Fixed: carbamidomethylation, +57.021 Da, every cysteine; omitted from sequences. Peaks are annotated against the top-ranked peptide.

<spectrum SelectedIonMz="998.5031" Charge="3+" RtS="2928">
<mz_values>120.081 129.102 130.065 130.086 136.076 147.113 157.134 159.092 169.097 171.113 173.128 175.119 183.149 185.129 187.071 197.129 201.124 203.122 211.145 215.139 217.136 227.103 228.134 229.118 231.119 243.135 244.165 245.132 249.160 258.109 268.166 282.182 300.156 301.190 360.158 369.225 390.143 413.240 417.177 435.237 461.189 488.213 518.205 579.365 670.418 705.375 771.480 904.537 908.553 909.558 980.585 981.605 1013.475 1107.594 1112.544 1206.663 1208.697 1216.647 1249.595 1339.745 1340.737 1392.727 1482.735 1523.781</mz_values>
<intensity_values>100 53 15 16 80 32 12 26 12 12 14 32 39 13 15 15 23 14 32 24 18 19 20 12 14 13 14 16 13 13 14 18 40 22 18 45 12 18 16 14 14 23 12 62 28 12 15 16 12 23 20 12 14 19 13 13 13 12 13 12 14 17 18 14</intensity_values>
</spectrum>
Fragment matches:
175.12	y1 +R
435.24	y3 +YP
1013.48	y8
1112.54	y9 +V
1249.60	y10 +H
187.07	b2 +DA
300.16	b3 +L
413.24	b4 +I
120.08	imm. F
136.08	imm. Y
Candidates, best first:
1. DALILMITNPLDVATYHVSTQFDYPR 45%
2. DAIILMITNPLDVATYHVSTQFDYPR 45%
Leucine and isoleucine cannot be told apart here.
Neutral mass: 2992.487 Da
Probably mixed in: VMELMDAVDNWIPLPPR, charge 2, m/z 998.50; its peaks: b2 231.12, b3 360.16, y3 369.23, y5 579.37, y9 1107.59, y10 1206.66, y12 1392.73

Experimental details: Proteins were cut into peptides with trypsin. Spectra were recorded on Q Exactive HF using HCD fragmentation.